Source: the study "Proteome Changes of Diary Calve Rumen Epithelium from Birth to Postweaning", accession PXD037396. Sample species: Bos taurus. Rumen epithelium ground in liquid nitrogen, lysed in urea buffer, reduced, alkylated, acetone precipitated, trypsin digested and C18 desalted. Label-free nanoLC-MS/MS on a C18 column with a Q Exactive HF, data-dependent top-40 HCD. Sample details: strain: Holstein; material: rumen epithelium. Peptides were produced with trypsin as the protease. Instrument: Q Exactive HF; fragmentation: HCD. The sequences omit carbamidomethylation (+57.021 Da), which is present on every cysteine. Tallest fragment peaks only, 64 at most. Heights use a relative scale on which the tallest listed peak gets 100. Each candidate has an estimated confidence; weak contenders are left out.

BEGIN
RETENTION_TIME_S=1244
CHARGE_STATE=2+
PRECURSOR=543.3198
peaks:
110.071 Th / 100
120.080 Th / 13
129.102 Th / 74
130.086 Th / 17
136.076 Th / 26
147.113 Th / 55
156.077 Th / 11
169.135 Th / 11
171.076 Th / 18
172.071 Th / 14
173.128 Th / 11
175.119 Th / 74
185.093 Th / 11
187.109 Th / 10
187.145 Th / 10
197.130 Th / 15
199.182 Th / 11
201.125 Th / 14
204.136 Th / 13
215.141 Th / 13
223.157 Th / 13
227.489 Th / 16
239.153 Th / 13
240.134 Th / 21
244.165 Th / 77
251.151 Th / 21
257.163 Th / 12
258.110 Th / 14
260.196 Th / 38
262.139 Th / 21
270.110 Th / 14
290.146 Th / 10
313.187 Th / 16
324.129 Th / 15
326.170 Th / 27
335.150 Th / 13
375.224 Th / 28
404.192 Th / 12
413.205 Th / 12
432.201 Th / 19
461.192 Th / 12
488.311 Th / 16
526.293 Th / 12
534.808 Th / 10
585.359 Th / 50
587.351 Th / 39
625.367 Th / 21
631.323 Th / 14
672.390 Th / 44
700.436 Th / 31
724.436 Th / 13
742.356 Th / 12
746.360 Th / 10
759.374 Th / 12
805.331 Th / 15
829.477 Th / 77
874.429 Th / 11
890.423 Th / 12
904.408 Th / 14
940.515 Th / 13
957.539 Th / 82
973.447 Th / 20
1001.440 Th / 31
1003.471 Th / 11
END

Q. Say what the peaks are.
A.
175.119 y1
239.153 b2-H2O
240.134 b2-NH3
257.163 b2
534.808 p-NH3 2+
587.351 y5
700.436 y6
829.477 y7
940.515 y8-NH3
957.539 y8

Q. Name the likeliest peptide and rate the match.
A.
- KQEIGILER (prob. 99%)

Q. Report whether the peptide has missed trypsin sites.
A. 1 skipped, after K1.